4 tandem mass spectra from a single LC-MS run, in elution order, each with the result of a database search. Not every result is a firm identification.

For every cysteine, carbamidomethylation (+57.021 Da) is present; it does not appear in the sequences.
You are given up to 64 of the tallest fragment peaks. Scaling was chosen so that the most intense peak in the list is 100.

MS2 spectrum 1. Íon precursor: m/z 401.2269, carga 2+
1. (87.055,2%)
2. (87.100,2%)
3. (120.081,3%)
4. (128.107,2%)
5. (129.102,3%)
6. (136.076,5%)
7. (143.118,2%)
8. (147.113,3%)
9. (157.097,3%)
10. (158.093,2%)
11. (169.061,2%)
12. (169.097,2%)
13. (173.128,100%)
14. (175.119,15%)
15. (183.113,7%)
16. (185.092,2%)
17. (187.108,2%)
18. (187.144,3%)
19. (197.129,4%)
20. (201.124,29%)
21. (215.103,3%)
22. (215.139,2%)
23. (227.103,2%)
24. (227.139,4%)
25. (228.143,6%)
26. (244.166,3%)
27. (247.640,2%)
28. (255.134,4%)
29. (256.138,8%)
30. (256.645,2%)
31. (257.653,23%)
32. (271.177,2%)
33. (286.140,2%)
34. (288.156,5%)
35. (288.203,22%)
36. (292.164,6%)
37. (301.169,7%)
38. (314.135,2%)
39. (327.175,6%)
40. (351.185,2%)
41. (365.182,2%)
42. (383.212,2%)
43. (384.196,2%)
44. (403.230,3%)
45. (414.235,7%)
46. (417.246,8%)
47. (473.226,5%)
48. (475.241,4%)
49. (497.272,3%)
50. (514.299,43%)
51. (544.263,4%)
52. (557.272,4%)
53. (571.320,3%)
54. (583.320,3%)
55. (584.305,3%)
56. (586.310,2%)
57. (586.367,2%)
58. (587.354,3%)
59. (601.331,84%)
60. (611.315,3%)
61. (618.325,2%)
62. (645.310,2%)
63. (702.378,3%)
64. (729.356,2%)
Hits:
* SLSPELR | 75%
* other | 25%
Marked peaks:
SP-CO internal 157.10
y1-NH3 158.09
a2 173.13
y1 175.12
b2-H2O 183.11
SP internal 185.09
b2 201.12
PE internal 227.10
y4^2+ 257.65
y2-NH3 271.18
b3 288.16
y2 288.20
y5-H2O^2+ 292.16
y5^2+ 301.17
SPE internal 314.14
y3 417.25
y4-NH3 497.27
y4 514.30
y5-H2O 583.32
y5-NH3 584.31
y5 601.33

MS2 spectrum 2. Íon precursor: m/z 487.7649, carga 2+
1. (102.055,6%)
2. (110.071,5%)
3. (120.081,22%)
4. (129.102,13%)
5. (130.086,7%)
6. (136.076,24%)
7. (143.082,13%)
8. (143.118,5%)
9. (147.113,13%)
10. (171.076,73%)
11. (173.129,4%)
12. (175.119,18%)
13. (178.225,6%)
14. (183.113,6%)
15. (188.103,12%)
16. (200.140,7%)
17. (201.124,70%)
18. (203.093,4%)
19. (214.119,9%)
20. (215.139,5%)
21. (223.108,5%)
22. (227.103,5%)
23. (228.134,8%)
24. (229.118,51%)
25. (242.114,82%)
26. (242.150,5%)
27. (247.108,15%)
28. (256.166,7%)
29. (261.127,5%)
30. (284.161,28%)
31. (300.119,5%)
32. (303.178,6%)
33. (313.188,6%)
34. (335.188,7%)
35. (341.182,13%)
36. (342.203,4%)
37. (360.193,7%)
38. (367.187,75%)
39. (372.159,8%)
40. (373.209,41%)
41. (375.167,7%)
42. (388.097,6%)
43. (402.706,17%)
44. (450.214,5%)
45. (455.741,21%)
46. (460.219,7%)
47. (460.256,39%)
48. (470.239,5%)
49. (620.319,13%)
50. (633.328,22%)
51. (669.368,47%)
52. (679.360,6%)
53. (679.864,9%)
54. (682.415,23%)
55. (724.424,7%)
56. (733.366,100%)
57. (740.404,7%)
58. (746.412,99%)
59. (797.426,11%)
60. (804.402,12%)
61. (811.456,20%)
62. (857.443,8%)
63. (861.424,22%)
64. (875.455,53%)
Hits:
* VELM[Oxidation]LPEK | 80%
* other | 20%
Marked peaks:
imm. E 102.06
y1-H2O 129.10
y1-NH3 130.09
y1 147.11
a2 201.12
b2 229.12
b3 342.20
y3 373.21
y5 633.33
y6-CH4SO 682.42
y6 746.41
y7-CH4SO 811.46
y7-H2O 857.44
y7 875.46

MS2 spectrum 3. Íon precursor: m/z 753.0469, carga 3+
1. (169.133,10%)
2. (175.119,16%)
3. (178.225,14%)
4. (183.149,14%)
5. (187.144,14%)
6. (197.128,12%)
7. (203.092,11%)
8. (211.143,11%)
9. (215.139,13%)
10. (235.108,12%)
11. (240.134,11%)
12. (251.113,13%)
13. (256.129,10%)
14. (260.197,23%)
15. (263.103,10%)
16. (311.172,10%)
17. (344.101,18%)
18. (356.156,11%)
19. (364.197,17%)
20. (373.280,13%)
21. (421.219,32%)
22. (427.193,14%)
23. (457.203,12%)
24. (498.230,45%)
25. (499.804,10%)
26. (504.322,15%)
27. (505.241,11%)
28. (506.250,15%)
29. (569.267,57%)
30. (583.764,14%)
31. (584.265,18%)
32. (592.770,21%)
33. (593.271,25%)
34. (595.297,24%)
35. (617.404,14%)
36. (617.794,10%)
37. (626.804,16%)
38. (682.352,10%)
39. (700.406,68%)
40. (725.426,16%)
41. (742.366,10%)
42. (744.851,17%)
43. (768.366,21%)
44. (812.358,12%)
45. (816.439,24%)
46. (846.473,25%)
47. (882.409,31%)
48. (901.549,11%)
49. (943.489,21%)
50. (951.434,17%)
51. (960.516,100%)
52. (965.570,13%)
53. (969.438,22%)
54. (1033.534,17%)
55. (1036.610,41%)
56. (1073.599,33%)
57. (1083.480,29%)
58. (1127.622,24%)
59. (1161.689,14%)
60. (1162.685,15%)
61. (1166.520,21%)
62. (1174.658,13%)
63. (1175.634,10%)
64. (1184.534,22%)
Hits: no reliable match

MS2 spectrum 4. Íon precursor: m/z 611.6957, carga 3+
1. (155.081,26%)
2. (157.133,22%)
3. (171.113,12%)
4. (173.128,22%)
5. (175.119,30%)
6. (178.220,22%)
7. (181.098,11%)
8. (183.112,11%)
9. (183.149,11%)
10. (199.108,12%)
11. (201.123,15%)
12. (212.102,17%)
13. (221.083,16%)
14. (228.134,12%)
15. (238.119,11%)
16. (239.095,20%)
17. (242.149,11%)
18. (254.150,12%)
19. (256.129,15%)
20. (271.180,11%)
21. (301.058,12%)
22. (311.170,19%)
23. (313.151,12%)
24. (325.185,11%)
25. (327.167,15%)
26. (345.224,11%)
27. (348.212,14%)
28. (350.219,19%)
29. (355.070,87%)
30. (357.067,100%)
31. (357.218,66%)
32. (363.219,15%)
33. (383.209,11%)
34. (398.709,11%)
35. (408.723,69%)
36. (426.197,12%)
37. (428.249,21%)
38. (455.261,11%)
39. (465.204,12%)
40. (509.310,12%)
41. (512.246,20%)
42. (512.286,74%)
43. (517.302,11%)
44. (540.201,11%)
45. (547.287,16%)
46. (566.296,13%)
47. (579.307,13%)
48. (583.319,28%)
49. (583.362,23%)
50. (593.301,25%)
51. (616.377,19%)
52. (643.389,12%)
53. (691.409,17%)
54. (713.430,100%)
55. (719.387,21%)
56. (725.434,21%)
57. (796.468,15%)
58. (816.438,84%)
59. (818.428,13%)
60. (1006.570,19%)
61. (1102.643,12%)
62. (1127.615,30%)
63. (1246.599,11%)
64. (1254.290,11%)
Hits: unidentified

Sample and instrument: The sample under study is from Homo sapiens. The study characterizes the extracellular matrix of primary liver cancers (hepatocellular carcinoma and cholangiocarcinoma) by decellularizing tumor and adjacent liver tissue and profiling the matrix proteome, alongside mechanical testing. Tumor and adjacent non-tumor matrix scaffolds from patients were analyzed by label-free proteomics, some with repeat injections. The protein sample was treated with trypsin for digestion. Instrument: Orbitrap Fusion Lumos, HCD.